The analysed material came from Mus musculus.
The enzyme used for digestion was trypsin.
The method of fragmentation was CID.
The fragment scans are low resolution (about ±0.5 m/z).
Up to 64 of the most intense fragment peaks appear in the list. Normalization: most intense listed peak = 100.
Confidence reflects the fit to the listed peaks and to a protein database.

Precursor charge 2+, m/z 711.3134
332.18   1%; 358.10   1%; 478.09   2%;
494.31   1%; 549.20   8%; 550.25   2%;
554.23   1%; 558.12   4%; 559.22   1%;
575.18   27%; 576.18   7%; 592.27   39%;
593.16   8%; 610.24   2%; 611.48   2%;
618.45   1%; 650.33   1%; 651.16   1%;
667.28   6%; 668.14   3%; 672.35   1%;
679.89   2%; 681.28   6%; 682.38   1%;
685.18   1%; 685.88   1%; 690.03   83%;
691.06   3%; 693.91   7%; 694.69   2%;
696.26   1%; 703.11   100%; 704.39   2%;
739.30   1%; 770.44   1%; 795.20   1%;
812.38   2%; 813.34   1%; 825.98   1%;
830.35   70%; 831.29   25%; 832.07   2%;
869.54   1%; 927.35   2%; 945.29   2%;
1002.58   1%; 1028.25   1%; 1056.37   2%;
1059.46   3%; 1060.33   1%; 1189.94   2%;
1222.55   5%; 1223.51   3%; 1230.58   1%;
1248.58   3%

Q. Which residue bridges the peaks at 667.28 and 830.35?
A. The two peaks differ by 163.07; this matches tyrosine (Y), residue mass 163.06.

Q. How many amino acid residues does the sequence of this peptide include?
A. Number of residues: 13.

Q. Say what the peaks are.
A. {"575.18": "b(5)-NH3", "576.18": "b(5)-NH3 13C", "592.27": "b(5)", "593.16": "b(5) 13C", "610.24": "y(6)", "667.28": "y(7)", "668.14": "y(7) 13C", "703.11": "prec-NH3(2+)", "830.35": "y(8)", "831.29": "y(8) 13C", "927.35": "y(9)-H2O", "1056.37": "b(10)-NH3", "1059.46": "y(11)", "1060.33": "y(11) 13C", "1222.55": "y(12)", "1223.51": "y(12) 13C"}

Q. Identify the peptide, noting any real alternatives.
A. (+43.01)-RYGGDYGGGFSSR, probability 90%

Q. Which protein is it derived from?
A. Keratin, type II cytoskeletal 1b (Krt77, Q6IFZ6), residues 42 to 54.

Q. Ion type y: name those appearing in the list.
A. y6, y7, y8, y11 and y12.

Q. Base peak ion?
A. The signal at m/z 703.11 corresponds to prec-NH3(2+), namely the whole peptide after loss of ammonia.